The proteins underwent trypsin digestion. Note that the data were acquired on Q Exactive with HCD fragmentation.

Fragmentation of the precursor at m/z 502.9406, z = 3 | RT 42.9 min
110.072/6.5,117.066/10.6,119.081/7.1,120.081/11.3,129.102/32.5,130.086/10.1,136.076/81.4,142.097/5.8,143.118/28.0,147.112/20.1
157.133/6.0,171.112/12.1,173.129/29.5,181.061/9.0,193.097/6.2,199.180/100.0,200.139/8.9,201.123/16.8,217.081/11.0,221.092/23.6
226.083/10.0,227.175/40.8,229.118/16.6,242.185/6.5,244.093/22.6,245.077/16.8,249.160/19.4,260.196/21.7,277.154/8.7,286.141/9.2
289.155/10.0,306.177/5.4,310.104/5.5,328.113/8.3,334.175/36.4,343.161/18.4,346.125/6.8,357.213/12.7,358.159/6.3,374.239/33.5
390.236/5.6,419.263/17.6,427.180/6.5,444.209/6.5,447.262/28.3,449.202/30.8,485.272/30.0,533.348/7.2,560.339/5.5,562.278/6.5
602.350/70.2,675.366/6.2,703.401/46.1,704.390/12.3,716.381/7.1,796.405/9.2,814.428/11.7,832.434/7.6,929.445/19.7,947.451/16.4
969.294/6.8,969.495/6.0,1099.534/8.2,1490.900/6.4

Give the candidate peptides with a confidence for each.
1. ILYGIDETVENLK (99%)

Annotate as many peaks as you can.
147.112: y(1)+ +K, 260.196: y(2)+ +L, 374.239: y(3)+ +N, 602.350: y(5)+ +VE, 703.401: y(6)+ +T, 832.434: y(7)+ +E, 947.451: y(8)+ +D, 227.175: b(2)+ +IL, 390.236: b(3)+ +Y, 447.262: b(4)+ +G, 560.339: b(5)+ +I, 675.366: b(6)+ +D, 129.102: y(1)-H2O+, 130.086: y(1)-NH3+, 242.185: y(2)-H2O+, 357.213: y(3)-NH3+, 485.272: y(4)-H2O+, 814.428: y(7)-H2O+, 929.445: y(8)-H2O+, 199.180: a(2)+, 419.263: a(4)+, 143.118: internal GI-CO, 171.112: internal GI, 173.129: internal TV-CO, 193.097: internal YG-CO, 201.123: internal TV, 217.081: internal DE-CO, 221.092: internal YG, 226.083: internal EN-H2O, 229.118: internal ID, 244.093: internal EN, 245.077: internal DE, 249.160: internal LY-CO, 277.154: internal LY, 286.141: internal GID, 328.113: internal DET-H2O, 334.175: internal LYG, 343.161: internal VEN, 346.125: internal DET, 358.159: internal IDE, 444.209: internal TVEN, 449.202: internal YGID, 136.076: Imm-Y